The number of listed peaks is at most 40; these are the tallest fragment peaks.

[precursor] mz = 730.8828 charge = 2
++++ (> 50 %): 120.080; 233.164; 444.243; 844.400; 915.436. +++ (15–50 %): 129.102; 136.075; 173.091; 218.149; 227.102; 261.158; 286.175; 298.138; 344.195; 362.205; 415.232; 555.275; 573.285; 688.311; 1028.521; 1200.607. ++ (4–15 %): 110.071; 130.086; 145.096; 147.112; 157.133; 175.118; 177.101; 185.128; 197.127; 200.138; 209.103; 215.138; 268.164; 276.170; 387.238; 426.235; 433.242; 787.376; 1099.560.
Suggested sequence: FLTALAGVDEPEAK
Confidence: firm
Molecular formula: C66H105N15O22
Precursor error: -3.3 ppm
Matched intensity: 92%
Cleavages seen: 11 of 13
Interpreted peaks: 120.080 (F immonium), 129.102 (y1-H2O+), 130.086 (y1-NH3+), 145.096 (internal-TA-CO), 147.112 (y1+), 157.133 (internal-AL-CO), 173.091 (internal-TA), 185.128 (internal-AL), 197.127 (internal-LT-H2O), 200.138 (y2-H2O+), 215.138 (internal-LT), 218.149 (y2+), 227.102 (internal-EP), 233.164 (a2+), 261.158 (b2+), 268.164 (internal-LTA-H2O), 286.175 (internal-LTA), 298.138 (internal-PEA), 344.195 (b3-H2O+), 362.205 (b3+), 415.232 (b4-H2O+), 426.235 (y4-H2O+), 433.242 (b4+), 444.243 (y4+), 555.275 (y5-H2O+), 573.285 (y5+), 688.311 (y6+), 787.376 (y7+), 844.400 (y8+), 915.436 (y9+), 1028.521 (y10+), 1099.560 (y11+), 1200.607 (y12+)

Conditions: Enzymatic digestion was performed using trypsin. The instrument was Q Exactive HF, and the fragmentation method was HCD.